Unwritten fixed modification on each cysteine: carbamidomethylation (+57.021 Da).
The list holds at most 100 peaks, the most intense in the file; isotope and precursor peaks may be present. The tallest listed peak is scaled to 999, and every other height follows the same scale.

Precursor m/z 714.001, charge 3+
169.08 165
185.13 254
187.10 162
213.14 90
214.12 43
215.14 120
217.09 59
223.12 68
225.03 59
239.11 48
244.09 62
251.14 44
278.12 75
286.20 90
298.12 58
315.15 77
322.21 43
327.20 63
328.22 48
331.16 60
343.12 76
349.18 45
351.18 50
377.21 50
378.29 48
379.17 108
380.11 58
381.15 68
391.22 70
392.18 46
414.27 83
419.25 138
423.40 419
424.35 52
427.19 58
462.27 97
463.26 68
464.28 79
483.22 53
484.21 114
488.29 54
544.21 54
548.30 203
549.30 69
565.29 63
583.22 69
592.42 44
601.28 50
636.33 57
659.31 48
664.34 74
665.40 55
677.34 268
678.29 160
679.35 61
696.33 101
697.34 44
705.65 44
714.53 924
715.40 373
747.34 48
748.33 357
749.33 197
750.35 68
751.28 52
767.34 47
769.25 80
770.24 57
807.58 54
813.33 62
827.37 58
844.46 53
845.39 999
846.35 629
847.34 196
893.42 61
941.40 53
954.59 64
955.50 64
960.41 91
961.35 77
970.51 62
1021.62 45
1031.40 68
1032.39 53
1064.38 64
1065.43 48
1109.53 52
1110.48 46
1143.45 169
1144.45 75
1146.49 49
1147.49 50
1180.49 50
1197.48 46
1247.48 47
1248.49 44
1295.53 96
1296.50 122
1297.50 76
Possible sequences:
#1 VDQALHTQTDADPAEEYAR[+10.0083] (0.99)
PTMs: a heavy SILAC label on R19 | Elemental formula: C83[13C]6H136N22[15N]4O35 | Bonds covered: 14 of 18 | Source protein: Thimet oligopeptidase (THOP1, P52888) | Position in protein: 560-578 | Organism: Homo sapiens | Precursor neutral mass: 2138.981 Da | Residues the ladder does not order: V1-D2, L5-H6, T7-Q8, Y17-A18
Fragment matches: y1 185.13 | y3 419.25 | y4 548.30 | y5 677.34 | y6 748.33 | y7 845.39 | y7^2 423.40 | y8 960.41 | y9 1031.40 | y10 1146.49 | y11 1247.48 | b2 215.14 | b3 343.12 | b4 414.27 | b6 664.34 | b8 893.42 | b10 1109.53 | b11 1180.49 | b12 1295.53 | y2-17 239.11 | y5-18 659.31 | y7-18 827.37 | b7-18 747.34 | a2 187.10 | a3 315.15 | y4 13C 549.30 | y6 13C 749.33 | y7 13C 846.35 | y9 13C 1032.39 | y11 13C 1248.49

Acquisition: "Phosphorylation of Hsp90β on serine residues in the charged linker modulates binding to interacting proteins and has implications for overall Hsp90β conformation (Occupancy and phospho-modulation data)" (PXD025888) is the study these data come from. Source species: Homo sapiens. Instrument of acquisition: Orbitrap Fusion. Expect fragment mass errors of up to 0.5 m/z.